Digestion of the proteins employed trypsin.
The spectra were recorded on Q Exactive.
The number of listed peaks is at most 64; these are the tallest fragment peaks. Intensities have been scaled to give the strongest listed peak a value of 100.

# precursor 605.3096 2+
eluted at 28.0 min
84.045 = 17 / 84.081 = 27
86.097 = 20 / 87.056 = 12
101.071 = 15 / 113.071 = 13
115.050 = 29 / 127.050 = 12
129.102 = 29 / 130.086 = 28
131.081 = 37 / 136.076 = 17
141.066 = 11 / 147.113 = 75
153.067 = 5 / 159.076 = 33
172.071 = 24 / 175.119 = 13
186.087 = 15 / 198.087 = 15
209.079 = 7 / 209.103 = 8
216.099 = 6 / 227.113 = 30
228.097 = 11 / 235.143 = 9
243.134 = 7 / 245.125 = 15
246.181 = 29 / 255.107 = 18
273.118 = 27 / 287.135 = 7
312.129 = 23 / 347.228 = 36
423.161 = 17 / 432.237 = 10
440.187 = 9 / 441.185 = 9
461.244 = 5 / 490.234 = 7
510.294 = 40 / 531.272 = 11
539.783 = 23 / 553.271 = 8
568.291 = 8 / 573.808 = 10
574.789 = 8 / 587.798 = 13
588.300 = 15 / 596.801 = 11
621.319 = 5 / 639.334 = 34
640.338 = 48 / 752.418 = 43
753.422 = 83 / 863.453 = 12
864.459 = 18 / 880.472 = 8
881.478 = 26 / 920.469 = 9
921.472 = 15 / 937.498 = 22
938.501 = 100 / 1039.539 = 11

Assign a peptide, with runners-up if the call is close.
GGGTGQLEYTVK (prob. 0.99)

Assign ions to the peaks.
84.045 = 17 Imm-E-H2O / 84.081 = 27 Imm-K-NH3
86.097 = 20 Imm-L/I / 87.056 = 12 a2
101.071 = 15 Imm-Q / 113.071 = 13 ?
115.050 = 29 b2 / 127.050 = 12 ?
129.102 = 29 y1-H2O / 130.086 = 28 y1-NH3
131.081 = 37 GT-CO internal / 136.076 = 17 Imm-Y
141.066 = 11 GT-H2O internal / 147.113 = 75 y1
153.067 = 5 ? / 159.076 = 33 GT internal
172.071 = 24 b3 / 175.119 = 13 ?
186.087 = 15 GQ internal / 198.087 = 15 GGT-H2O internal
209.079 = 7 ? / 209.103 = 8 ?
216.099 = 6 GGT internal / 227.113 = 30 ?
228.097 = 11 ? / 235.143 = 9 ?
243.134 = 7 LE internal / 245.125 = 15 a4
246.181 = 29 y2 / 255.107 = 18 b4-H2O
273.118 = 27 b4 / 287.135 = 7 TGQ internal
312.129 = 23 b5-H2O / 347.228 = 36 y3
423.161 = 17 ? / 432.237 = 10 ?
440.187 = 9 b6-H2O / 441.185 = 9 ?
461.244 = 5 ? / 490.234 = 7 ?
510.294 = 40 y4 / 531.272 = 11 ?
539.783 = 23 ? / 553.271 = 8 b7-H2O
568.291 = 8 ? / 573.808 = 10 ?
574.789 = 8 ? / 587.798 = 13 ?
588.300 = 15 ? / 596.801 = 11 precursor-NH3++
621.319 = 5 y5-H2O / 639.334 = 34 y5
640.338 = 48 ? / 752.418 = 43 y6
753.422 = 83 ? / 863.453 = 12 y7-NH3
864.459 = 18 ? / 880.472 = 8 y7
881.478 = 26 ? / 920.469 = 9 y8-NH3
921.472 = 15 ? / 937.498 = 22 y8
938.501 = 100 ? / 1039.539 = 11 ?

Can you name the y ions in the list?
y1, y2, y3, y4, y5, y6, y7 and y8.

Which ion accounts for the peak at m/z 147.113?
m/z 147.113 is y1: the last residue (K), charge 1+.

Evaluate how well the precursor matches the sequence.
From the calculated m/z, 605.3091, an error of +0.8 ppm follows.

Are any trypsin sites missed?
No missed cleavages.